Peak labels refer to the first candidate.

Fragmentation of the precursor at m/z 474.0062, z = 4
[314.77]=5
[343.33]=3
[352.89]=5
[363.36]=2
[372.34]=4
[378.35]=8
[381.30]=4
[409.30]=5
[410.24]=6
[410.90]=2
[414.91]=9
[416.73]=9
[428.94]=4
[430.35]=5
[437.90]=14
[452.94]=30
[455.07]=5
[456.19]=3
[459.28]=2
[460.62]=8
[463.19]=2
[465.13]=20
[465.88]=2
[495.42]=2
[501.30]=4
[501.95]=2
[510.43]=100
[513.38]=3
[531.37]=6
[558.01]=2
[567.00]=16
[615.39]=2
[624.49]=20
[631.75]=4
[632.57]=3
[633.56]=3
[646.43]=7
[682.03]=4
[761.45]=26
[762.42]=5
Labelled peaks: 409.30: y7 2+ | 452.94: y8 2+ | 510.43: y9 2+ | 567.00: y10 2+ | 378.35: y10 3+ | 624.49: y11 2+ | 416.73: y11 3+ | 682.03: y12 2+ | 343.33: b1 | 430.35: b2 | 531.37: b3 | 646.43: b4 | 761.45: b5 | 437.90: b6 2+ | 513.38: b3-H2O | 762.42: b5 M+1
Best hit: [+229.1629]-LSTDDLN[+0.9840]SLIAHAHR (prob. 98%)
Mods: a TMT 6/10/11-plex tag on the N-terminus and deamidation on N7
Formula: C78[13C]4H134N23[15N]O27
Calculated monoisotopic mass: 1891.9955 Da
Error: +0.1 ppm
Matched intensity: 72%
Backbone bonds with an ion: 8 of 14
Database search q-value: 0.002
Measured neutral mass: 1891.996 Da

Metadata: The sample analysed here came from Homo sapiens. Sample conditions: run type: fraction series; strain: Jurkat; material: cells; health: T-cell acute lymphoblastic leukemia cell line; time: 4 hours; tmt channels: vehicle (DMSO) x3, ALV1 1 µM, ALV2 1 µM; fraction: 24. The digestion used trypsin. Spectra were acquired by CID fragmentation; the instrument was Orbitrap Fusion Lumos. Fragment masses are of low resolution, good to about 0.5 m/z.